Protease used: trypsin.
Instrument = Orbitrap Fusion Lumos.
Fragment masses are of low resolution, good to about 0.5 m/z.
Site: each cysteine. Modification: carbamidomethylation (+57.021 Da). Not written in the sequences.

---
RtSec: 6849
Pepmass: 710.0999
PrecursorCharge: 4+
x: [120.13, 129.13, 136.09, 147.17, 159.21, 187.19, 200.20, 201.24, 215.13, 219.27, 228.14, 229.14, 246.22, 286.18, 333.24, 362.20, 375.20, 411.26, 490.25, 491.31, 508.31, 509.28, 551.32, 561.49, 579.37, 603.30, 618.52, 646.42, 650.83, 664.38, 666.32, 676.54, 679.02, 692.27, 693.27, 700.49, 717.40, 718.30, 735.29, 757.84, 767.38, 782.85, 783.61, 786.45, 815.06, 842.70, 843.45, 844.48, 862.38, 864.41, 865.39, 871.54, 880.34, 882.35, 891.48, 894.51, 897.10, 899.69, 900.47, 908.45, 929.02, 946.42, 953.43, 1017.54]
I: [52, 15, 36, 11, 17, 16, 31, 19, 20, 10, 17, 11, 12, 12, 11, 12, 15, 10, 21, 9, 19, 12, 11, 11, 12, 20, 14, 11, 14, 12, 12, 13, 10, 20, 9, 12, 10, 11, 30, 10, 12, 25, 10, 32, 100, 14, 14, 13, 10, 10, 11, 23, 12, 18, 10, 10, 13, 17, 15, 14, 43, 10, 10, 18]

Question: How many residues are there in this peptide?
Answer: It contains 26 residues.

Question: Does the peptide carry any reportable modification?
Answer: Yes, the peptide has oxidation on M23.

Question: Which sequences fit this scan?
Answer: NLTDYGAFVDLGGVDGLLHITDM(+15.99)AWK
Conf.: 99%

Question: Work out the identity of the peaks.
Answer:
y_1 147.17
y_2 333.24
y_4 551.32
y_5 666.32
y_6 767.38
y_7 880.34
y_8 1017.54
y_13^2 757.84
y_14^2 786.45
y_15^2 815.06
y_16^2 871.54
y_17^2 929.02
b_2 228.14
b_6 664.38
b_7 735.29
b_8 882.35
y_1-H2O 129.13
b_7-H2O 717.40
b_7-NH3 718.30
b_8-H2O 864.41
a_2 200.20
y_7-H2O or y_16-H2O^2 862.38
Imm-F 120.13
Imm-Y 136.09
Imm-W 159.21